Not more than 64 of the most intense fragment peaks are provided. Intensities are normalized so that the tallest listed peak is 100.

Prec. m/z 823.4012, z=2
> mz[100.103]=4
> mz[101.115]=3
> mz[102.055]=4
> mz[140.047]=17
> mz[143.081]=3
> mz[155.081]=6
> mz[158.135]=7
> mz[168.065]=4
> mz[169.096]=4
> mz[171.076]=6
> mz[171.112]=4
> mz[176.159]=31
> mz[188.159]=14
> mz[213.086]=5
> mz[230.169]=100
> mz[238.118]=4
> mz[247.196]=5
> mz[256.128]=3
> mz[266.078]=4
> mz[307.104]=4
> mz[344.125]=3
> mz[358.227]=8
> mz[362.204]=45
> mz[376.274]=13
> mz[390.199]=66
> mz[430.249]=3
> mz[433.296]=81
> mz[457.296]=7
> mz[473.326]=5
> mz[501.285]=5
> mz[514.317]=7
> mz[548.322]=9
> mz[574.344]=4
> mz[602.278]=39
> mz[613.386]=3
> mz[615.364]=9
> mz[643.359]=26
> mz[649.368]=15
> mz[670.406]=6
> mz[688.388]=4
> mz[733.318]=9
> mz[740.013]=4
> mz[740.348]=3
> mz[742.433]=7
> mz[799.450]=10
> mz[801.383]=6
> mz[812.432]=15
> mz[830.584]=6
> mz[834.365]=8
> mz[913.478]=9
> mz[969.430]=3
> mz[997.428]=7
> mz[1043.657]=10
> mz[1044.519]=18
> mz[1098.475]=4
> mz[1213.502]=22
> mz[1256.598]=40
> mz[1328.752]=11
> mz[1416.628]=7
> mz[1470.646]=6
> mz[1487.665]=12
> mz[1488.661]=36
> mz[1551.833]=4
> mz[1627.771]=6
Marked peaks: internal-PD = 213.09 | intact tag = 230.17 | internal-PDM = 344.13 | a1 = 362.20 | y1 = 376.27 | b1 = 390.20 | y2 = 433.30 | y3 = 548.32 | b3 = 602.28 | y4 = 649.37 | b4 = 733.32 | y5 = 812.43 | b5 = 834.37 | y6 = 913.48 | a6 = 969.43 | b6 = 997.43 | y7 = 1044.52 | b7 = 1098.48 | b8 = 1213.50 | y9 = 1256.60
Call: [TMT6plex]-C[Carbamidomethyl]PDMTYTDGK[TMT6plex]
ID confidence: 0.99
Calculated monoisotopic mass: 1644.7893 Da | Precursor error: -0.9 ppm | Explained intensity: 60% | Bond coverage: 8 of 9 | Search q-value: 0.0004 | Species: Nematostella vectensis | Order taken from the database: P2-D3

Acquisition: The sample analysed here came from Nematostella vectensis. Experimental condition: material: decellularized mesoglea (extracellular matrix). For digestion, trypsin was used. What were the spectra measured on? Q Exactive.